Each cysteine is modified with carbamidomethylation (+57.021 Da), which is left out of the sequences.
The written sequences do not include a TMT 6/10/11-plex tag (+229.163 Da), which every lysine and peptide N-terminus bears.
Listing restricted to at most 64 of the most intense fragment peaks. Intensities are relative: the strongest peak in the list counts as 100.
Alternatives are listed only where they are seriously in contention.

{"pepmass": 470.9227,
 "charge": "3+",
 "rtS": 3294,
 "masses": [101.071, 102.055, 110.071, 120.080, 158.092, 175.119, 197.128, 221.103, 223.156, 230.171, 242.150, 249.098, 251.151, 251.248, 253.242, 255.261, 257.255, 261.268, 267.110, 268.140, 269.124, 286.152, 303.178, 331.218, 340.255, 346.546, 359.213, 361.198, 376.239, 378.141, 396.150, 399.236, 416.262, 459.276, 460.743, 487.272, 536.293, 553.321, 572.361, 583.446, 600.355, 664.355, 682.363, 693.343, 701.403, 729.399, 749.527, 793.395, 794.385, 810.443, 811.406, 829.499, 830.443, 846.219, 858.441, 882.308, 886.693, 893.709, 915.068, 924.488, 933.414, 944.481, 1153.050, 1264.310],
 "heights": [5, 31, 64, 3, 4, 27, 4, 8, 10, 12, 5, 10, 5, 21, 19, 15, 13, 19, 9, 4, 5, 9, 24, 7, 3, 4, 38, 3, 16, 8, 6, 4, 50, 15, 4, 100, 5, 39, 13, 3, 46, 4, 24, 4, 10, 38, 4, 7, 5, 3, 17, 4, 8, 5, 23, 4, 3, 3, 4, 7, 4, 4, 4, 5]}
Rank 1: EQLEEHIQR
Probability correct: 0.99
Modified residues: only the fixed ones
Formula: C57[13C]4H100N17[15N]O20
Monoisotopic mass: 1409.7466 Da
Backbone bonds with an ion: 8 of 8
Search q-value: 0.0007
Measured neutral mass: 1409.746 Da
Order not shown by the fragments: none
Annotation: 101.071 is immonium Q, 102.055 is immonium E, 110.071 is immonium H, 158.092 is y1-NH3, 175.119 is y1, 223.156 is int. HI-CO, 230.171 is cleaved tag, 242.150 is int. QL, 249.098 is int. EH-H2O, 251.151 is int. HI, 267.110 is int. EH, 286.152 is y2-NH3, 303.178 is y2, 331.218 is a1, 359.213 is b1, 378.141 is int. EEH-H2O, 396.150 is int. EEH, 399.236 is y3-NH3, 416.262 is y3, 459.276 is a2, 487.272 is b2, 536.293 is y4-NH3, 553.321 is y4, 572.361 is a3, 600.355 is b3, 664.355 is y5-H2O, 682.363 is y5, 701.403 is a4, 729.399 is b4, 793.395 is y6-H2O, 794.385 is y6-NH3, 811.406 is y6, 830.443 is a5, 858.441 is b5, 924.488 is y7

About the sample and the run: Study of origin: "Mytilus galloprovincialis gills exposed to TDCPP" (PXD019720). The sample under study is from Mytilus galloprovincialis. The sample: run type: fraction series; material: gills; mixed conditions: control, solvent control (acetone) and TDCPP 10 µg/L at 7 and 28 days; extract: high pH reversed-phase peptide fraction; fraction: fraction 1. Enzymatic digestion was performed using trypsin. The measurements were made on LTQ Orbitrap Elite.